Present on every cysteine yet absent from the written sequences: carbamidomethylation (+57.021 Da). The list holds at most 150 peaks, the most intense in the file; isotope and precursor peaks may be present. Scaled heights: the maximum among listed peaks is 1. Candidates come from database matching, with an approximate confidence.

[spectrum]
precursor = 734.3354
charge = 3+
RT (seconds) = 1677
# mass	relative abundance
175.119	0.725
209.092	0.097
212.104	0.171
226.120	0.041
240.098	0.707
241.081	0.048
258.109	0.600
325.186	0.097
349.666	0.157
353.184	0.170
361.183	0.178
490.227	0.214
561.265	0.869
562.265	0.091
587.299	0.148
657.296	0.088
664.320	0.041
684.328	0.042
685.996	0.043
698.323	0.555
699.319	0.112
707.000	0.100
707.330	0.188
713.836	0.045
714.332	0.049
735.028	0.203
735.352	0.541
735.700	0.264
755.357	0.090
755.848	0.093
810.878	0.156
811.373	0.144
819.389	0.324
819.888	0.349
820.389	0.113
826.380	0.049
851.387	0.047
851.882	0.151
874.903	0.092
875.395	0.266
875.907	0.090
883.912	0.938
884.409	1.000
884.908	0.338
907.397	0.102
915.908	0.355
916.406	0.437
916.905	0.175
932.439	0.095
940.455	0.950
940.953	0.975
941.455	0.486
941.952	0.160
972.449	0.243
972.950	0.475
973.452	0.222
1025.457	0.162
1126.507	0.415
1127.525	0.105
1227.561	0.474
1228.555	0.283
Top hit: EQIEQM(ox)IRDSEQHAEADR, confident
Modified residues: oxidation on M6
Formula: C87H141N29O36S
Precursor error: +1.3 ppm
Order not shown by the fragments: E1-Q2, Q5-M6, R8-E11, A16-D17
Assigned peaks: 175.119 = y1; 361.183 = y3; 490.227 = y4; 561.265 = y5; 698.323 = y6; 349.666 = y6 2+; 826.380 = y7; 657.296 = y11 2+; 713.836 = y12 2+; 851.387 = y14 2+; 915.908 = y15 2+; 972.449 = y16 2+; 258.109 = b2; 819.389 = y14-CH4SO 2+; 883.912 = y15-CH4SO 2+; 907.397 = y15-NH3 2+; 940.455 = y16-CH4SO 2+; 240.098 = b2-H2O; 241.081 = b2-NH3; 353.184 = b3-H2O; 562.265 = y5 isotope; 714.332 = y12 2+ isotope; 819.888 = y14-CH4SO 2+ isotope; 820.389 = y14-CH4SO 2+ 2nd isotope; 884.409 = y15-CH4SO 2+ isotope; 884.908 = y15-CH4SO 2+ 2nd isotope; 916.406 = y15 2+ isotope; 916.905 = y15 2+ 2nd isotope; 940.953 = y16-CH4SO 2+ isotope; 941.455 = y16-CH4SO 2+ 2nd isotope; 941.952 = y16-CH4SO 2+ 3rd isotope; 972.950 = y16 2+ isotope; 973.452 = y16 2+ 2nd isotope

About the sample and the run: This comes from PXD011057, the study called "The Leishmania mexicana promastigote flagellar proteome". The sample originates from Leishmania mexicana MHOM/GT/2001/U1103. Experimental condition: run type: fraction series; time: promastigote stage; material: deflagellated cell bodies; extract: detergent-soluble (1% octylglucoside supernatant); fraction: gel slice 3. Protease for the digest: trypsin. MS used: Q Exactive.